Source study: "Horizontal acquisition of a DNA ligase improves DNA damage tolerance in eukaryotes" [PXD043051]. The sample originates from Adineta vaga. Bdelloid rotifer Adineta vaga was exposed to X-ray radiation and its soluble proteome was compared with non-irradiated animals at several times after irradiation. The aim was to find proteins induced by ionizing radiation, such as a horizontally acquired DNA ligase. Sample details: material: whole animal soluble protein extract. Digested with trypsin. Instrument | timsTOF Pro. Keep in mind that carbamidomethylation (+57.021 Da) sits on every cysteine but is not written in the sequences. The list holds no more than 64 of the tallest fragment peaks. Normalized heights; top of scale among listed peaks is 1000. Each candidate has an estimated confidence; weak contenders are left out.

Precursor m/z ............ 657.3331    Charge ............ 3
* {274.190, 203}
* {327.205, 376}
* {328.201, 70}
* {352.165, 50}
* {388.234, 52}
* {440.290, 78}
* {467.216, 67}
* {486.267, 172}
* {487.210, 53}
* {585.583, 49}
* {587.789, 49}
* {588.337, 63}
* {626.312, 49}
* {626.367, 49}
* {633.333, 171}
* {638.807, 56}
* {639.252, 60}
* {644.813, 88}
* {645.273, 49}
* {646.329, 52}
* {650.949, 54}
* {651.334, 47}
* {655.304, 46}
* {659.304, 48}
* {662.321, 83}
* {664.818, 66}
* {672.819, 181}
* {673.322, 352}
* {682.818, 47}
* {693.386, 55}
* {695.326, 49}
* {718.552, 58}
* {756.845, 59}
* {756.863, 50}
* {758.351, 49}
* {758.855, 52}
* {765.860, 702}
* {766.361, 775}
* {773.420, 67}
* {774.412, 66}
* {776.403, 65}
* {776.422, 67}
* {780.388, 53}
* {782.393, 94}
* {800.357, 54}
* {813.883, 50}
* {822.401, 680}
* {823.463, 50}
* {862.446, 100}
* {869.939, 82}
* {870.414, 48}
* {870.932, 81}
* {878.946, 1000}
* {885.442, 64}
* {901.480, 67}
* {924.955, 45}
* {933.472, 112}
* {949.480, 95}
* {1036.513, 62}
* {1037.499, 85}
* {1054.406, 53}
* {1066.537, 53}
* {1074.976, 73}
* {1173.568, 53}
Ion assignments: y2 +VR 274.190 | y4 +PD 486.267 | y5 +F 633.333 | y7 +TQ 862.446 | y8 +S 949.480 | y9 +S 1036.513 | y10 +H 1173.568 | y12²⁺ +GN 672.819 | y13²⁺ +W 765.860 | y14²⁺ +I 822.401 | y15²⁺ +I 878.946 | b3 +NVI 327.205 | b4 +I 440.290 | b5 +W 626.367 | y13-H2O²⁺ 756.845 | y14-NH3²⁺ 813.883 | y15-H2O²⁺ 869.939 | b14-H2O²⁺ 782.393 | p-H2O³⁺ 651.334 | y13²⁺ 13C 766.361
Rank 1: NVIIWGNHSSTQFPDVR (prob. 0.99)
PTMs: none
Molecular formula: C88H132N26O26
Precursor mass error: -1.6 ppm
Share of listed intensity explained: 63%
Bonds covered: 11 of 16
Observed mass: 1968.977 Da
Order not shown by the fragments: N1-V2, G6-N7, T11-Q12, P14-D15, V16-R17